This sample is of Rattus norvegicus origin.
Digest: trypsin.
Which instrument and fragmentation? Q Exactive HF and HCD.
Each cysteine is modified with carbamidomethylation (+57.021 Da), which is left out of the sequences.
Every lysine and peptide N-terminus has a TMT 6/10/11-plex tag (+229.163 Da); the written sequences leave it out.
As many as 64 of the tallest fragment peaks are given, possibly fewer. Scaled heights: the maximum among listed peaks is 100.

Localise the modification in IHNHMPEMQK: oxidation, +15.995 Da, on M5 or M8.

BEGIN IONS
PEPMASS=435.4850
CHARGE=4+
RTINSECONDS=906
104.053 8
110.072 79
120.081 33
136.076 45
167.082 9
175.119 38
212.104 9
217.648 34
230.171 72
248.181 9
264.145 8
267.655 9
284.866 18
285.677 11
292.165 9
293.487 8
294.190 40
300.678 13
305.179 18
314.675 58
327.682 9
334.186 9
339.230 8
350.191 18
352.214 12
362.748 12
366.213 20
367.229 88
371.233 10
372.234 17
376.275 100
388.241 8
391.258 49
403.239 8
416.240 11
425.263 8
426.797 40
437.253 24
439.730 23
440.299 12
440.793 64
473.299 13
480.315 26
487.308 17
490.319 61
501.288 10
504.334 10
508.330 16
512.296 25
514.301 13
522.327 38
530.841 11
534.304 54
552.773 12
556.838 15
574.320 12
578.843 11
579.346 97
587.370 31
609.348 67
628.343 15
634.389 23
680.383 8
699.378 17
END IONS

It sits on M5: IHNHM[+15.9949]PEMQK. The site that agrees with b5 3+ at 293.487, b5 2+ at 439.730 and b7 2+ at 552.773 is M5 and not M8.

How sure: 90%
Other possibilities: IHNHMPEM[+15.9949]QK [5%]
Assigned peaks, taking the likeliest candidate:
* 104.05 = imm M
* 110.07 = imm H
* 230.17 = cleaved tag
* 293.49 = b5 3+
* 366.21 = b4 2+
* 376.28 = y1
* 439.73 = b5 2+
* 480.32 = b2
* 487.31 = y2-NH3
* 504.33 = y2
* 552.77 = b7 2+